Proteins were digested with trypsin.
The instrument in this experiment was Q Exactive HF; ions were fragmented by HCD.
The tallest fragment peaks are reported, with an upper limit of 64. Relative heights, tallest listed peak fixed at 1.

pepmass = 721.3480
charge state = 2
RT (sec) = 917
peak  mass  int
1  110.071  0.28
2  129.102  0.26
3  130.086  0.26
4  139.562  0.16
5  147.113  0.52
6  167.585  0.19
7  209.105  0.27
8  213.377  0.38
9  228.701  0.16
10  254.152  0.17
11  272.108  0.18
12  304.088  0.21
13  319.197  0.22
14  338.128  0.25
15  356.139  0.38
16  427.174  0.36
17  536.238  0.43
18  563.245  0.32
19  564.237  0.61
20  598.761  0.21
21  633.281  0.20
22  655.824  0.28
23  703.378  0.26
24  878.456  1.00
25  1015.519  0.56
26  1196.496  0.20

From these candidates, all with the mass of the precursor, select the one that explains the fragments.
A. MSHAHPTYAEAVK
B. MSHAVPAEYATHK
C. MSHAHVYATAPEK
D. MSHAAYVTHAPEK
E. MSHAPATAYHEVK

A, i.e. MSHAHPTYAEAVK.

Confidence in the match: high, 99%
Explained peaks: 110.071 = immonium H, 129.102 = y1-H2O, 130.086 = y1-NH3, 147.113 = y1, 209.105 = HA internal, 338.128 = b3-H2O, 356.139 = b3, 427.174 = b4, 536.238 = a5, 563.245 = b10^2, 564.237 = b5, 598.761 = b11^2, 655.824 = y12^2, 878.456 = y8, 1015.519 = y9, 1196.496 = b11